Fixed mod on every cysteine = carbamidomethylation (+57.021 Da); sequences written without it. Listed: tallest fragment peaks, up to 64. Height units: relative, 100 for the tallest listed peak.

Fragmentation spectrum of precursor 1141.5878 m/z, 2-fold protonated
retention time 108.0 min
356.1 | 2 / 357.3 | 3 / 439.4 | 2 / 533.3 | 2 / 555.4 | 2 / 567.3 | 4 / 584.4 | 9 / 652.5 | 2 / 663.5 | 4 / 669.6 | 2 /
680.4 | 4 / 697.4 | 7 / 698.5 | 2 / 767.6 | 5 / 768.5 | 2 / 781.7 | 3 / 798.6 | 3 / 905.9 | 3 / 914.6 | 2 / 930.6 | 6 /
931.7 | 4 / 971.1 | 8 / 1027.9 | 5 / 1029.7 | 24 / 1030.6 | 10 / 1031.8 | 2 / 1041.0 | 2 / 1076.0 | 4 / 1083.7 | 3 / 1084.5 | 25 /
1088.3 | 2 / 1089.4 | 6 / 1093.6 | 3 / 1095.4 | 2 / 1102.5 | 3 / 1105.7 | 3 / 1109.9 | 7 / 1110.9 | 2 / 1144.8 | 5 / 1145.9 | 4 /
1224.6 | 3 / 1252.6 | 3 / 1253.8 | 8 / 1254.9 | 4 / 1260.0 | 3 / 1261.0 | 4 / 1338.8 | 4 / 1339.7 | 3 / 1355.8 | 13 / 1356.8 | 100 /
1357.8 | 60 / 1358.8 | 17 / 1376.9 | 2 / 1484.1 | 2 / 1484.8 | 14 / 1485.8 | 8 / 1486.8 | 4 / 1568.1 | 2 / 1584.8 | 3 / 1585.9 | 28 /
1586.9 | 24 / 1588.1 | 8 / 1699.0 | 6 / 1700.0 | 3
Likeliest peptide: DILDQITKPNDVYSFSLASR (secure, 99%)
Modified residues: none
Formula: C101H160N26O34
Matched intensity: 37%
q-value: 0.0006
From protein: OVA (OVA, A0A2H4Y7V4)
Fragment matches:
mz,ion
439.4,b4-H2O
533.3,y5
567.3,b5-H2O
663.5,y6-NH3
698.5,b6
767.6,y7
768.5,y7 isotope
930.6,y8
931.7,y8 isotope
971.1,y17++
1029.7,y9
1030.6,y9 isotope
1084.5,y19++
1144.8,y10
1145.9,y10 isotope
1253.8,b11
1254.9,b11 isotope
1338.8,y12-NH3
1339.7,y12-NH3 isotope
1355.8,y12
1585.9,b14-NH3
1586.9,b14-NH3 isotope

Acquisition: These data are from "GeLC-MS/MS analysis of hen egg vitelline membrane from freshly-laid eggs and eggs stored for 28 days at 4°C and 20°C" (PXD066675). The sample was taken from Gallus gallus. Digestion was done with trypsin. Spectra from LTQ Orbitrap Velos. The fragment scans are low resolution (about ±0.5 m/z).